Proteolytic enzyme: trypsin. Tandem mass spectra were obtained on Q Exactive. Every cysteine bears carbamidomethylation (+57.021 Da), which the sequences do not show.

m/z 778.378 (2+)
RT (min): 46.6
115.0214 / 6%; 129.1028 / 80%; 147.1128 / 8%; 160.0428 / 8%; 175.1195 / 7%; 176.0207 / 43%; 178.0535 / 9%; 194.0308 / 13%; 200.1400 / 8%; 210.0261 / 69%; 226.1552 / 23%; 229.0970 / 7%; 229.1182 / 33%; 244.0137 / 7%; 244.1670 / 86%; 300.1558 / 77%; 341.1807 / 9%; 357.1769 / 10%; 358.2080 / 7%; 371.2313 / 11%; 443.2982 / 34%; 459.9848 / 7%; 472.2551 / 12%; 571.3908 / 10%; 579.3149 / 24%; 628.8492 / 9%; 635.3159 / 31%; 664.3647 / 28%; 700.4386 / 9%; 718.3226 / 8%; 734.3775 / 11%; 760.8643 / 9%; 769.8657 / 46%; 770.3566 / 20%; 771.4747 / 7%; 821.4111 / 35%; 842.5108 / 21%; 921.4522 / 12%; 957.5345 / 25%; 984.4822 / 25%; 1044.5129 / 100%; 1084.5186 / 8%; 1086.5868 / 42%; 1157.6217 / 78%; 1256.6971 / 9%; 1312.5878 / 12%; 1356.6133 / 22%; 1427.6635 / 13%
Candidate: KASGNNYSVYNNPK (0.99)
Calculated monoisotopic mass: 1554.7427 Da; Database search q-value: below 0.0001; Measured neutral mass: 1554.741 Da; Residues the ladder does not order: S3-N6
Fragment assignments:
mz,ion
147.1128,y1+
244.1670,y2+
358.2080,y3+
472.2551,y4+
635.3159,y5+
734.3775,y6+
821.4111,y7+
984.4822,y8+
1356.6133,y12+
1427.6635,y13+
200.1400,b2+
921.4522,b9+
1084.5186,b10+
1312.5878,b12+
129.1028,y1-H2O+
226.1552,y2-H2O+
341.1807,y3-NH3+
718.3226,b7-NH3+
769.8657,precursor-NH3++
Further peaks fit a co-eluting peptide: IDAVAEDAAEKPAKK (2+, m/z 778.42): b2+ 229.1182, b3+ 300.1558, y4+ 443.2982, y5+ 571.3908, y6+ 700.4386, y7+ 771.4747, y8+ 842.5108, y9+ 957.5345, y10+ 1086.5868, y11+ 1157.6217